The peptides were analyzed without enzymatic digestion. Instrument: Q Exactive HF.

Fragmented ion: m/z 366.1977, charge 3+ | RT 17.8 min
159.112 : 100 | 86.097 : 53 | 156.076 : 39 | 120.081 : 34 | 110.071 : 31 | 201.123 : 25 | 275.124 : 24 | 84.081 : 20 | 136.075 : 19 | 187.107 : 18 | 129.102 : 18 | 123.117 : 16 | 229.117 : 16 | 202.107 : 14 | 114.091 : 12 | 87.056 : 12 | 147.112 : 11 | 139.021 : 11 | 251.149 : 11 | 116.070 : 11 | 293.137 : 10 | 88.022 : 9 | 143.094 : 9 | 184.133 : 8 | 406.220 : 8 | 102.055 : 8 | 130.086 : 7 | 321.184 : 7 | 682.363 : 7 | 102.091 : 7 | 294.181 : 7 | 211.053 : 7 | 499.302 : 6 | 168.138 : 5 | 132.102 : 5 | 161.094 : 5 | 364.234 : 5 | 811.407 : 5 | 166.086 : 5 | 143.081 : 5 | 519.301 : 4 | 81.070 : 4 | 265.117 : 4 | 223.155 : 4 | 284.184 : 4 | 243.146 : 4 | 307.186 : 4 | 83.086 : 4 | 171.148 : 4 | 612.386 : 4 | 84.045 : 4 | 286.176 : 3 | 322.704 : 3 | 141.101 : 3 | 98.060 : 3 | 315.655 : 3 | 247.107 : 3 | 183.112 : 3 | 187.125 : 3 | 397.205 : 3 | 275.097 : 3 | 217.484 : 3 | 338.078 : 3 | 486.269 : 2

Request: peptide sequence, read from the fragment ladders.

Converting the precursor at m/z 366.1977 (3+) to neutral mass gives 1095.571 Da.

y ladder, starting at 19.018 for water plus a proton, read from the C-terminus:
y1 156.076: +137.058 = H
y2 293.137: +137.061 = H
y3 406.220: +113.083 = L/I
y4 519.301: +113.081 = L/I
y5 682.363: +163.062 = Y
y6 811.407: +129.044 = E
Step from the final y ion to the whole peptide (MH+): 285.17 = residues left unassigned

b ladder, read from the N-terminal end, beginning with a proton (1.007):
b2 187.107: +186.100 = a mass that would fit S + V
b3 286.176: +99.069 = V

Putting the steps together: {186.100}VEYLLHH. This is not a full sequence. Mass does not tell L from I, so L stands for either.

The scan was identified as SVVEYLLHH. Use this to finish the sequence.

SV accounts for the 186.100 gap (calc. 186.100).
Whole peptide: calculated 1095.571 Da, measured 1095.571.

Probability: 0.99
Explained peaks:
84.045 → imm. E-H2O
86.097 → imm. L/I
102.055 → imm. E
110.071 → imm. H
136.075 → imm. Y
156.076 → y1
159.112 → a2
187.107 → b2
201.123 → VE-CO internal
223.155 → LH-CO internal
229.117 → VE internal
251.149 → LH internal
275.124 → y2-H2O
286.176 → b3
293.137 → y2
364.234 → LLH internal
397.205 → b4-H2O
406.220 → y3
519.301 → y4
682.363 → y5
811.407 → y6